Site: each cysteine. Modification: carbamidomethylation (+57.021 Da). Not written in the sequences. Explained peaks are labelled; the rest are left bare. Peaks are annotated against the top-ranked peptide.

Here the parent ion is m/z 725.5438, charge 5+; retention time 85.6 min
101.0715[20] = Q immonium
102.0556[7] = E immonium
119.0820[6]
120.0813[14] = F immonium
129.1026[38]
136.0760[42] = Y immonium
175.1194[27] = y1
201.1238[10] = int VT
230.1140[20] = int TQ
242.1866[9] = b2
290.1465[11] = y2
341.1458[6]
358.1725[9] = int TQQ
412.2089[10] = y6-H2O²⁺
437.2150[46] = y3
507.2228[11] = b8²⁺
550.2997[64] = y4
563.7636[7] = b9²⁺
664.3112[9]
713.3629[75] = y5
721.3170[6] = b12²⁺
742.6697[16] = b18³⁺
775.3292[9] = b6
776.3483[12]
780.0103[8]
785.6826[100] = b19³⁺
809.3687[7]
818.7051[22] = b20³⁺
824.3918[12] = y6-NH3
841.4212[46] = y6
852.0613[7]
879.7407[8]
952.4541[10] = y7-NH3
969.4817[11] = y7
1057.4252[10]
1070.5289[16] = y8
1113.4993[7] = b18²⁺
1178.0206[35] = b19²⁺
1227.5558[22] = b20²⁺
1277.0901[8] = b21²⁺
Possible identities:
  LKECEDTHLGEEVDRNWNEVVTQQYLFDR picked at isotope +1, probability 90%
PTMs: only the fixed ones
Elemental formula: C156H236N44O54S
Protein's organism: Homo sapiens

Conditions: This sample is of Homo sapiens origin. Sample conditions: material: bladder tissue; method: LC-MS/MS, Q Exactive HF. The digestion used trypsin. Note that fragmentation was by HCD.